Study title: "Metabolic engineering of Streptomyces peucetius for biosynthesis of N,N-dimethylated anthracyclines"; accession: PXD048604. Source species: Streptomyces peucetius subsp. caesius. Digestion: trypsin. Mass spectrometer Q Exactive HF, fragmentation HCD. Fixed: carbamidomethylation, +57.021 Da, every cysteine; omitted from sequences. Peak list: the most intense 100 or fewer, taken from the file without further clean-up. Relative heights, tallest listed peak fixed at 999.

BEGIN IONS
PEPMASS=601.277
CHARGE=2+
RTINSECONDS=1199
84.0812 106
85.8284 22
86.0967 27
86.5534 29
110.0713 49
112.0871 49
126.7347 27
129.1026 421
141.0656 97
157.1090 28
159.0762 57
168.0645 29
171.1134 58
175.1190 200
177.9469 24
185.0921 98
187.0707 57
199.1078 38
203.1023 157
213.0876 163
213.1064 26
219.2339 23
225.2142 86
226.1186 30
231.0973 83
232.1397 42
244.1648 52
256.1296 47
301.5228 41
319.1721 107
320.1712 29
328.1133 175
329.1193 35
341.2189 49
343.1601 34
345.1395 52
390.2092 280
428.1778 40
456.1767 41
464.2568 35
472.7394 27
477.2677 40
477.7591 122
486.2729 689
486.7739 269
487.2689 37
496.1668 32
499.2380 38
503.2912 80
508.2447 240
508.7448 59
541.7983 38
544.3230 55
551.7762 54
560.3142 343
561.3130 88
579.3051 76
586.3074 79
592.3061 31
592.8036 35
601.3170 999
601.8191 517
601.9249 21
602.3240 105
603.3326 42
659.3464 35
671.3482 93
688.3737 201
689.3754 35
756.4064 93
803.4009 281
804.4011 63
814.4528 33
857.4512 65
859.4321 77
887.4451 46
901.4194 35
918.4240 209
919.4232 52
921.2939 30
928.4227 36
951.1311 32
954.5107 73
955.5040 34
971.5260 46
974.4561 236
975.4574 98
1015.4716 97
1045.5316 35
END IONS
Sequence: ADPDDQGIASGR (secure)
PTMs: none | Calculated monoisotopic mass: 1200.5371 Da | Share of listed intensity explained: 44% | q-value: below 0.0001 | Taxon: Streptomyces peucetius
Peak annotations:
mz,ion
86.0967,immonium L/I
112.0871,immonium R-NH3
157.1090,y(1)-H2O
159.0762,a(2)
171.1134,int. GI
175.1190,y(1)
185.0921,int. DP-CO
187.0707,b(2)
213.0876,int. DP
232.1397,y(2)
256.1296,a(3)
319.1721,y(3)
328.1133,int. DPD
329.1193,int. DPD iso1
390.2092,y(4)
486.2729,y(5)-NH3
496.1668,b(5)-H2O
499.2380,y(10)-H2O++
503.2912,y(5)
508.2447,y(10)++
508.7448,y(10)++ iso1
560.3142,y(6)
561.3130,y(6) iso1
671.3482,y(7)-NH3
688.3737,y(7)
689.3754,y(7) iso1
803.4009,y(8)
804.4011,y(8) iso1
918.4240,y(9)
919.4232,y(9) iso1
1015.4716,y(10)